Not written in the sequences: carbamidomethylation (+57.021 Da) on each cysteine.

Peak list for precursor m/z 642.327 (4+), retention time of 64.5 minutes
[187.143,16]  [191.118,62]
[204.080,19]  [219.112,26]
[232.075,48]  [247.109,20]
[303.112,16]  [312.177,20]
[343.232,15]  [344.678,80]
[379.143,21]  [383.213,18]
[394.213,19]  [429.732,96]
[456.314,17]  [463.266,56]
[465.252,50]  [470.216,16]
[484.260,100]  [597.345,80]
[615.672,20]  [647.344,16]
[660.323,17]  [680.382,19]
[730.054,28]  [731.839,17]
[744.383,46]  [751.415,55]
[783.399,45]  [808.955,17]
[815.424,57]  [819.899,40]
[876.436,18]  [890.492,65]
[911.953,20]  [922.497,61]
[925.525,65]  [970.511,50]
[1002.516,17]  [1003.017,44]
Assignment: FACAICPHRPVLDTLAM(ox)LTAHR
How sure: confident, 99%
PTMs: oxidation on M17
Monoisotopic mass: 2565.2767 Da
Protein: Sodium channel modifier 1 (Scnm1, Q8K136)
Protein positions: 42-63
Precursor neutral mass: 2565.279 Da
Interpreted peaks:
[187.143,16][unassigned]  [191.118,62][a2]
[204.080,19][internal AC-28]  [219.112,26][b2]
[232.075,48][internal AC]  [247.109,20][unassigned]
[303.112,16][internal ACA]  [312.177,20][y2]
[343.232,15][unassigned]  [344.678,80][unassigned]
[379.143,21][b3]  [383.213,18][y3]
[394.213,19][unassigned]  [429.732,96][unassigned]
[456.314,17][unassigned]  [463.266,56][unassigned]
[465.252,50][unassigned]  [470.216,16][unassigned]
[484.260,100][y4]  [597.345,80][y5]
[615.672,20][unassigned]  [647.344,16][unassigned]
[660.323,17][unassigned]  [680.382,19][y6-64]
[730.054,28][y19^3+]  [731.839,17][unassigned]
[744.383,46][y6]  [751.415,55][y7-64]
[783.399,45][y20^3+]  [808.955,17][unassigned]
[815.424,57][y7]  [819.899,40][b14^2+]
[876.436,18][b15^2+]  [890.492,65][unassigned]
[911.953,20][b16^2+]  [922.497,61][y16^2+]
[925.525,65][unassigned]  [970.511,50][y17-64^2+]
[1002.516,17][y17^2+]  [1003.017,44][unassigned]

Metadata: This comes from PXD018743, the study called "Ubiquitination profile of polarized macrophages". Organism(s): Mus musculus. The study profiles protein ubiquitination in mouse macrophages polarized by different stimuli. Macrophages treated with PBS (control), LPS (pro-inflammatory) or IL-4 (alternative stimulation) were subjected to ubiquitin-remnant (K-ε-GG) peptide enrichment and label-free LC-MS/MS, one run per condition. Conditions of this sample: material: macrophages; treatment: interleukin-4; extract: K-ε-GG ubiquitin remnant peptide enrichment. Proteins were cut into peptides with trypsin. Acquisition: HCD on Q Exactive.